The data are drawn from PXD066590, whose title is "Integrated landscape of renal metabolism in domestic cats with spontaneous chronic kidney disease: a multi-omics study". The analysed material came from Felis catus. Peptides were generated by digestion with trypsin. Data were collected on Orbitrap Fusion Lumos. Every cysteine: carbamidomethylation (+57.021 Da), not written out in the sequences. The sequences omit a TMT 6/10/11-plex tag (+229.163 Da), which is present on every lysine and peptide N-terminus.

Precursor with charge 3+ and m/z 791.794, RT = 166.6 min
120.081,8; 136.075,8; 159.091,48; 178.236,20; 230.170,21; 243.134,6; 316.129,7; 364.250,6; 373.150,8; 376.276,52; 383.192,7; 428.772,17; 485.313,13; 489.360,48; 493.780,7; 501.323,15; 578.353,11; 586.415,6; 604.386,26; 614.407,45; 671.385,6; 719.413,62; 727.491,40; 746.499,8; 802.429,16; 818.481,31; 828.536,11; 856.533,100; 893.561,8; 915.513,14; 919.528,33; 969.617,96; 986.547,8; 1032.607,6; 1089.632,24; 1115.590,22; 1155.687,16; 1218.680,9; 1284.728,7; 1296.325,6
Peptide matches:
* GLTLIELWEGLTVDDIK, probability 99%
Modifications: only the fixed ones
Molecular formula: C104[13C]8H183N21[15N]2O32
Explained intensity: 80%
Backbone bonds with an ion: 14 of 16
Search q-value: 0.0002
Protein match: Succinyl-CoA:3-ketoacid-coenzyme A transferase (OXCT1, A0ABI7Z1F6)
Position in protein: 483-499
Species: Felis catus
Precursor neutral mass: 2372.360 Da
Residues whose order the peaks leave open: G1-T3
Peaks accounted for:
imm(W)	159.091
intact tag	230.170
int. IE	243.134
int. WE	316.129
int. WEG	373.150
y1	376.276
y2	489.360
b3	501.323
a4	586.415
y3	604.386
b4	614.407
y4	719.413
b5	727.491
y5	818.481
a6	828.536
b6	856.533
y6	919.528
b7	969.617
y7	1032.607
y8	1089.632
b8	1155.687
y9	1218.680
b9	1284.728